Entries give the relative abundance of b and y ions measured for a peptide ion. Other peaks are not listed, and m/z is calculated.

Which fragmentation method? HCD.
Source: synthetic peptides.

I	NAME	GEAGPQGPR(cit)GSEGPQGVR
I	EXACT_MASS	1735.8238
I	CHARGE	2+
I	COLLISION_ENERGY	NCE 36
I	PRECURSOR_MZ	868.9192
m/e | Intensity | ion
175.119 | 16 | y1
187.071 | 12 | b2
258.108 | 5 | b3
274.187 | 3 | y2
315.130 | 9 | b4
331.209 | 12 | y3
412.183 | 5 | b5
540.241 | 7 | b6
556.320 | 11 | y5
570.791 | 3 | y11++
597.263 | 7 | b7
613.342 | 45 | y6
711.858 | 6 | y14++
742.384 | 13 | y7
829.416 | 20 | y8
851.401 | 3 | b9
886.438 | 100 | y9
1140.576 | 24 | y11
1197.597 | 31 | y12
1325.656 | 1 | y13
1422.708 | 2 | y14

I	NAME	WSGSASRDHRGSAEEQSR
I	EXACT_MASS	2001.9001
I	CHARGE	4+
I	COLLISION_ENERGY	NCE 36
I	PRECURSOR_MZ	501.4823
m/e | Intensity | ion
175.119 | 6 | y1
262.151 | 3 | y2
390.210 | 5 | y3
492.718 | 6 | b9++
510.247 | 3 | y9++
519.252 | 5 | y4
529.252 | 2 | y14+++
558.263 | 4 | y15+++
570.768 | 4 | b10++
577.270 | 20 | y16+++
578.776 | 100 | y10++
606.281 | 60 | y17+++
636.290 | 2 | y11++
648.295 | 2 | y5
719.332 | 2 | y6
863.385 | 8 | y8

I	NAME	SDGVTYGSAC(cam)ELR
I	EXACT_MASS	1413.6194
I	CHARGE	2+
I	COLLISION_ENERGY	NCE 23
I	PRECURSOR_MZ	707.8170
m/e | Intensity | ion
175.119 | 23 | y1
203.066 | 4 | b2
260.088 | 34 | b3
288.203 | 5 | y2
359.156 | 29 | b4
417.246 | 3 | y3
460.204 | 18 | b5
478.219 | 2 | y8++
528.743 | 10 | y9++
577.276 | 11 | y4
578.277 | 2 | y10++
606.788 | 5 | y11++
623.267 | 10 | b6
648.313 | 12 | y5
680.289 | 5 | b7
735.345 | 15 | y6
792.367 | 82 | y7
955.430 | 59 | y8
1056.478 | 100 | y9
1155.546 | 2 | y10
1212.568 | 4 | y11